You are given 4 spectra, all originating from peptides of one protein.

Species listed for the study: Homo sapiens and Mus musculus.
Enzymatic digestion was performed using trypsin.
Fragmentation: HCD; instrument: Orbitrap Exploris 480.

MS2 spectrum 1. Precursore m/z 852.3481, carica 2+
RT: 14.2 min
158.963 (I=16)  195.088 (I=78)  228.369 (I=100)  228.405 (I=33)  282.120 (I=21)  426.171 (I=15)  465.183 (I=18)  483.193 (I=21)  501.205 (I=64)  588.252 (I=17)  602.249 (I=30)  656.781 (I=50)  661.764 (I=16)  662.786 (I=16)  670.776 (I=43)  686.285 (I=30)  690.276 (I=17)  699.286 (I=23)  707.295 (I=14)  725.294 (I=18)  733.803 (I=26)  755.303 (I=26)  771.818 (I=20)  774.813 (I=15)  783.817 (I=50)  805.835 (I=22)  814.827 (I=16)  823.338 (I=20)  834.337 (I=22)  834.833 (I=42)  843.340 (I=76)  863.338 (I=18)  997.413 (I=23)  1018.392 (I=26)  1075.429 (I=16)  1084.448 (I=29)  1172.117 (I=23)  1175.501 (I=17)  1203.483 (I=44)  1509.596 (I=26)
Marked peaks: 195.088: b2 | 282.120: b3 | 426.171: b5 | 465.183: b6-H2O | 483.193: b6 | 501.205: y6 | 602.249: b13²⁺ | 661.764: b14-H2O²⁺ | 670.776: b14²⁺ | 686.285: y8 | 690.276: b15-H2O²⁺ | 699.286: b15²⁺ | 707.295: b8 | 733.803: b16-H2O²⁺ | 755.303: y17²⁺ | 774.813: y18-H2O²⁺ | 783.817: y18²⁺ | 805.835: b18-H2O²⁺ | 814.827: b18²⁺ | 823.338: y9 | 843.340: prec-H2O²⁺ | 863.338: b10-H2O | 997.413: y11 | 1018.392: b11 | 1075.429: b12 | 1084.448: y12 | 1203.483: b13 | 1509.596: y17
Assignment: HGSGSGHSSSHGQHGSGSG (99%)

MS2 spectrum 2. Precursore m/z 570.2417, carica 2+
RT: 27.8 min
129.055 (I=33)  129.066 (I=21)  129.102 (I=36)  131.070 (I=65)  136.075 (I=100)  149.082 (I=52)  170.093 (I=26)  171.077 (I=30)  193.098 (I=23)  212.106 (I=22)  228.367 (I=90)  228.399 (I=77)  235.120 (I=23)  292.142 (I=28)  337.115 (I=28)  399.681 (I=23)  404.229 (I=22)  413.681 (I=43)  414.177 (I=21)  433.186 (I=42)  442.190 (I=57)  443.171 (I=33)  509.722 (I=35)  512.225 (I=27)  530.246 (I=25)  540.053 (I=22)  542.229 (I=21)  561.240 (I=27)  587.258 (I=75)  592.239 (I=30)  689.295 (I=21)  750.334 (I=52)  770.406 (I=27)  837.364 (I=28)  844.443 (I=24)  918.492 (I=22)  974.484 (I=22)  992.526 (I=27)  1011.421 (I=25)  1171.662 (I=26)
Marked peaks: 136.075: immonium Y | 292.142: internal GPH | 413.681: b8-H2O²⁺ | 414.177: b8-NH3²⁺ | 433.186: y4 | 442.190: b9-H2O²⁺ | 530.246: y5 | 561.240: prec-H2O²⁺ | 587.258: y6 | 592.239: b6-H2O | 689.295: b7-H2O | 750.334: y7 | 837.364: y8 | 1011.421: y10
Assignment: QSSSYGPHGYG (99%)

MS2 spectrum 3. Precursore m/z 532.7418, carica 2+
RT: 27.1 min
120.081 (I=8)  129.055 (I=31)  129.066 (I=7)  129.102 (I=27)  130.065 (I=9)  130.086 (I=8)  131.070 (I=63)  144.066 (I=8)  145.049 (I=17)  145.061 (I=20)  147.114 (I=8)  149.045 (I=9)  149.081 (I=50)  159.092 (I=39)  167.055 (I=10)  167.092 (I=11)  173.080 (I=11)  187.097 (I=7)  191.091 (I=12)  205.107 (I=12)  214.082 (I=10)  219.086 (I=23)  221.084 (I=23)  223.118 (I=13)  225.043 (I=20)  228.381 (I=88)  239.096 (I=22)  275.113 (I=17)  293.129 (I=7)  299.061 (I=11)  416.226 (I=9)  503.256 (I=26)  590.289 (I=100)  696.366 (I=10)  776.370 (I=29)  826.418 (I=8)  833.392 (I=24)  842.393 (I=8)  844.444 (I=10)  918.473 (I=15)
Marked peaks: 145.061: b2 | 159.092: immonium W | 214.082: b3-H2O | 416.226: y4 | 503.256: y5 | 590.289: y6 | 776.370: y7 | 833.392: y8
Assignment: SGSGWSSSRGP (99%)

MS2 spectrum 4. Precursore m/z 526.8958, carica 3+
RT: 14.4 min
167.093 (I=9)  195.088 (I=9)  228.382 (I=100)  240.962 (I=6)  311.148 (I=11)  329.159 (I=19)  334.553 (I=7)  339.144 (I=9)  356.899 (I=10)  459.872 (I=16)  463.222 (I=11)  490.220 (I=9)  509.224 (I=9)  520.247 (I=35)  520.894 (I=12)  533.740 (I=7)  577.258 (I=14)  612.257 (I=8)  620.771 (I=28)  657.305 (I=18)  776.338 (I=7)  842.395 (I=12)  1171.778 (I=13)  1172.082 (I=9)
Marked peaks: 167.093: internal GH-CO | 195.088: internal GH | 311.148: a4 | 329.159: y7²⁺ | 339.144: b4 | 459.872: y14³⁺ | 463.222: y5 | 490.220: y10²⁺ | 520.247: y6 | 520.894: prec-H2O³⁺ | 533.740: y11²⁺ | 577.258: y12²⁺ | 612.257: y13-NH3²⁺ | 620.771: y13²⁺ | 657.305: y7 | 842.395: y9
Assignment: GSGHSSSHGQHGSGSGR (99%)

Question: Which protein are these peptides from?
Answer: Hornerin (HRNR, Q86YZ3, Homo sapiens).